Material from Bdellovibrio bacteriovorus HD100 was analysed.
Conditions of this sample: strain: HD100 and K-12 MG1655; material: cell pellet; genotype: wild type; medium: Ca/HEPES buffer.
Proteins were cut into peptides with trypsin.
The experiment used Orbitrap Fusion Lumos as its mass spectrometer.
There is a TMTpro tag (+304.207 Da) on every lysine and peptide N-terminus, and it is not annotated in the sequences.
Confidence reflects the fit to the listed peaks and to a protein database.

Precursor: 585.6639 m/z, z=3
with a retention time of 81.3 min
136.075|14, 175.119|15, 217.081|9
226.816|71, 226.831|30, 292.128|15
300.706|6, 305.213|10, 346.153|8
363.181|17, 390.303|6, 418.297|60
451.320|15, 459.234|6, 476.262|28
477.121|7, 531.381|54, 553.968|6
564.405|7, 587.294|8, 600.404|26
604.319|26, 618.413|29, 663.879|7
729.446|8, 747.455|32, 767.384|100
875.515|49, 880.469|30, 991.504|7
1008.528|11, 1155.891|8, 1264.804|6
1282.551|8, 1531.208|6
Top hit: LISEQIYQIGMR, probability 99%
PTMs: only the fixed ones; Formula: C72[13C]7H132N18[15N]2O22S; Monoisotopic mass: 1753.9721 Da; Mass error: -1.3 ppm; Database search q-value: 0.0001; Protein match: ABC transporter, permease protein (Bd3411, Q6MHX3); Species: Bdellovibrio bacteriovorus; Measured neutral mass: 1753.970 Da; Residues whose order the peaks leave open: G10-M11
Fragment ions: 136.075 [Y immonium], 175.119 [y1], 217.081 [internal SE], 292.128 [internal YQ], 305.213 [tag ion], 346.153 [y3-NH3], 363.181 [y3], 390.303 [a1], 418.297 [b1], 459.234 [y4-NH3], 476.262 [y4], 531.381 [b2], 587.294 [y5-NH3], 600.404 [b3-H2O], 604.319 [y5], 618.413 [b3], 729.446 [b4-H2O], 747.455 [b4], 767.384 [y6], 875.515 [b5], 880.469 [y7], 991.504 [y8-NH3], 1008.528 [y8]